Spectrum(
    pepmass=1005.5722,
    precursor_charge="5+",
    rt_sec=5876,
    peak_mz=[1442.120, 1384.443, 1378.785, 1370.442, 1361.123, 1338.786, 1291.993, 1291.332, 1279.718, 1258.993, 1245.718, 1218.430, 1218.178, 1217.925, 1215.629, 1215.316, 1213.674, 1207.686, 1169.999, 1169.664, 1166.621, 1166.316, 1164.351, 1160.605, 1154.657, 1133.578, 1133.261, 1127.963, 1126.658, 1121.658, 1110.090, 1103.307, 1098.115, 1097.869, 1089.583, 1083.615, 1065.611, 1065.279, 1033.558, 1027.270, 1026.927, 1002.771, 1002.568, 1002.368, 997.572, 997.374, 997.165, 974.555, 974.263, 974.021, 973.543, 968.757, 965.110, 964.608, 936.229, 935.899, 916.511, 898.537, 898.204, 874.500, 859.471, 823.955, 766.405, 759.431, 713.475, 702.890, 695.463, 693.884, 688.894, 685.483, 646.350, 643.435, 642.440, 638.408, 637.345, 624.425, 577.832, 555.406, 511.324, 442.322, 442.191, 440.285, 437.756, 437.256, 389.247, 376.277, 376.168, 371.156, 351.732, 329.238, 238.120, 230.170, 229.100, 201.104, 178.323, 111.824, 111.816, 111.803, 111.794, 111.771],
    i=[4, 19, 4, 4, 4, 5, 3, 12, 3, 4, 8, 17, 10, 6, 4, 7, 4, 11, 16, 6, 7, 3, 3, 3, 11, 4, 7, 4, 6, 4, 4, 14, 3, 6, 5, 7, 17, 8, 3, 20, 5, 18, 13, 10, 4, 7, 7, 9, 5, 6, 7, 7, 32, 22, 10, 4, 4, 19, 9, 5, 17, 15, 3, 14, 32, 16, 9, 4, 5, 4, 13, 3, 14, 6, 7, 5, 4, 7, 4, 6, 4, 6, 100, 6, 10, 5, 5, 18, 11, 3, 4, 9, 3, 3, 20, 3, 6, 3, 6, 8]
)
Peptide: [TMT6plex]-K[TMT6plex]DGN[Deamidated]ASGTTLLEALDC[Carbamidomethyl]ILPPTRPTDK[TMT6plex]PLRLPLQDVYK[TMT6plex], probability 90%
Modifications: a TMT 6/10/11-plex tag on the N-terminus, a TMT 6/10/11-plex tag on K1, deamidation on N4, carbamidomethylation on C16, a TMT 6/10/11-plex tag on K26 and a TMT 6/10/11-plex tag on K37 | Calculated mass: 5022.8239 Da | Error: +0.1 ppm | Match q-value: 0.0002 | Order not fixed by the main ion series: K1-D2, G3-N4, A5-G7, C16-I17, P19-D25, K26-D34, V35-Y36
Assigned peaks: whole tag 230.170, b(2)++ 351.732, y(1) 376.277, b(4)++ 437.756, b(9)-H2O++ 637.345, y(3) 638.408, b(9)++ 646.350, b(10)-H2O++ 693.884, b(10)++ 702.890, b(11)++ 759.431, b(12)++ 823.955, b(13)++ 859.471, b(4) 874.500, y(19)+++ 898.204, y(19)+++ isotope 898.537, y(20)+++ 935.899, y(20)+++ isotope 936.229, y(12)++ 964.608, y(12)++ isotope 965.110, y(22)+++ 1026.927, y(23)+++ 1065.279, y(23)+++ isotope 1065.611, b(7) 1089.583, b(17)++ 1110.090, y(25)+++ 1126.658, b(18)++ 1166.621, y(26)+++ 1169.664, y(26)+++ isotope 1169.999

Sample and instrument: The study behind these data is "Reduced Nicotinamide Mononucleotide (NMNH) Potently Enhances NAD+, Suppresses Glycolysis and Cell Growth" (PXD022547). This sample is of Homo sapiens origin. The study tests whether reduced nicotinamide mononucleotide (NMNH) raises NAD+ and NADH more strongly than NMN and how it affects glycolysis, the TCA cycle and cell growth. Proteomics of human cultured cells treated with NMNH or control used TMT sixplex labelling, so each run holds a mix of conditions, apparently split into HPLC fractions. Sample details: material: cultured cells. Digested with trypsin. For these measurements the instrument was Orbitrap Fusion Lumos and fragmentation was done by HCD.